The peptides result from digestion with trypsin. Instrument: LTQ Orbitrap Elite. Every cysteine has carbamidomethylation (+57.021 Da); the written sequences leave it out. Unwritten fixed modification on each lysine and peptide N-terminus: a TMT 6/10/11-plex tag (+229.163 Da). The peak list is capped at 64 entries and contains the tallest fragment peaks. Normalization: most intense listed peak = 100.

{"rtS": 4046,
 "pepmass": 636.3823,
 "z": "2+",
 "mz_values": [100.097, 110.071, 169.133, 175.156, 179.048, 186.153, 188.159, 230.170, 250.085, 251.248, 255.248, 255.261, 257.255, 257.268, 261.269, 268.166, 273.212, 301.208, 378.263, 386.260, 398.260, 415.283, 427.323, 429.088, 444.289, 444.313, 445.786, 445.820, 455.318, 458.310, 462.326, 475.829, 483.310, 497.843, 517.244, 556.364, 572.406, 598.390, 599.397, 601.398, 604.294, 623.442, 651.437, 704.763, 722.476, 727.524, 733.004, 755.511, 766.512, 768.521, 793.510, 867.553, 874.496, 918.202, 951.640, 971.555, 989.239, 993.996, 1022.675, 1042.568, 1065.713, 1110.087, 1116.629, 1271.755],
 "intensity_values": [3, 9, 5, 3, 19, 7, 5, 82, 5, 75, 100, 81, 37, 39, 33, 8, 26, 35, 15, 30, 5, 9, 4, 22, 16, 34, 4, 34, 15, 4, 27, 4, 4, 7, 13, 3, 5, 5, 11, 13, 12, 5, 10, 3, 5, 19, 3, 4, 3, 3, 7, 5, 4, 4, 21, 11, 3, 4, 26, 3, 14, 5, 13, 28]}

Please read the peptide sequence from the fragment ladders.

A precursor at m/z 636.3823 with charge 2+ means a neutral mass of 1270.750 Da.

y-ion ladder, read starting at the C-terminus, from H2O plus a proton (19.018):
y1 179.048: +160.030 = C(+57.02)
y2 250.085: +71.037 = A
y 517.244: +267.159 = an unassigned stretch
y 874.496: +357.252 = K(+229.16)
y 971.555: +97.059 = P
Taking the last y ion from MH+ leaves 300.20 = A with the terminal +229.16

The b series is read from the N-terminus and starts from a proton (1.007):
b1 301.208: +300.201 = A with the terminal +229.16
b2 398.260: +97.052 = P
b3 755.511: +357.251 = K(+229.16)
b5 951.640: +196.129 = a gap, perhaps P + V
b6 1022.675: +71.035 = A
Spacing between the final b ion and MH+ minus water: 231.07 = a gap, perhaps A + C(+57.02)

So far the sequence reads APK{196.129}AAC, with masses in place of the unread parts.

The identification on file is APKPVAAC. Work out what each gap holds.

196.129 = PV (calculated 196.121)
The whole peptide comes to 1270.747 Da, against 1270.750 measured.

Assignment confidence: 98%
Fragment matches: whole tag (230.170) | b1 (301.208) | precursor (1271.755) | a1 (273.212) | b6 (1022.675) | b5 (951.640) | y1 (179.048) | a3 (727.524) | y5 (517.244) | y7 (971.555) | y2 (250.085) | b2 (398.260) | b3 (755.511) | y6 (874.496)